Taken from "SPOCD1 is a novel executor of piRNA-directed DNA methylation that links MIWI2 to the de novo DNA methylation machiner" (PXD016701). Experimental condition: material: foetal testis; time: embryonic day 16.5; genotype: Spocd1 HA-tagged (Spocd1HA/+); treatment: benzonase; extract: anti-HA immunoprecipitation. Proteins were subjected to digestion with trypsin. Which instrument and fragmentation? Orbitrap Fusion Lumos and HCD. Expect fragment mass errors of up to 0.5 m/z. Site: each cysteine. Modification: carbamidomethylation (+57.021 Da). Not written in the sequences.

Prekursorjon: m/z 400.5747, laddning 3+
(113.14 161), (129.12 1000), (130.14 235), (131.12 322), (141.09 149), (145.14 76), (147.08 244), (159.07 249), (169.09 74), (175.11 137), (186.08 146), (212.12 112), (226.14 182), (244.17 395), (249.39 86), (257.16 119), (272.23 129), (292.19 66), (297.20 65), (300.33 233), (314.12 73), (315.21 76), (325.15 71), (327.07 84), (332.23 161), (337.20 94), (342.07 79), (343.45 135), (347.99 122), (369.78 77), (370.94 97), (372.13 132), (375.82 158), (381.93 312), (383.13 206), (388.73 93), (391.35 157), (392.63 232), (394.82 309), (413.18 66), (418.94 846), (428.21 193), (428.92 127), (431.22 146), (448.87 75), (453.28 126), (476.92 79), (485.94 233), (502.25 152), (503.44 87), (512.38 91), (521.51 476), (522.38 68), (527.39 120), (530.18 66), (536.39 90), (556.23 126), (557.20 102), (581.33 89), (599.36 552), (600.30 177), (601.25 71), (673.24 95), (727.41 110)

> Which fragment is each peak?
147.08 -> y1 +K, 332.23 -> y3 +GK, 431.22 -> y4 +V, 502.25 -> y5 +A, 599.36 -> y6 +P, 300.33 -> y6(2+), 727.41 -> y7 +K, 428.21 -> y8(2+) +K, 485.94 -> y9(2+) +D, 521.51 -> y10(2+) +A, 381.93 -> y11(3+) +T, 159.07 -> b2 +GT, 527.39 -> b11(2+), 129.12 -> y1-H2O, 314.12 -> y3-H2O, 315.21 -> y3-NH3, 413.18 -> y4-H2O, 476.92 -> y9-H2O(2+), 141.09 -> b2-H2O, 212.12 -> b3-H2O, 327.07 -> b4-H2O, 131.12 -> a2, 257.16 -> y2-H2O or b8(3+), 394.82 -> parent-H2O(3+), 600.30 -> y6 isotope

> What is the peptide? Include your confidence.
GTADKKPAVGKK - 99%

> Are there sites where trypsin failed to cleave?
The number of missed sites is 2: after K5 and K11.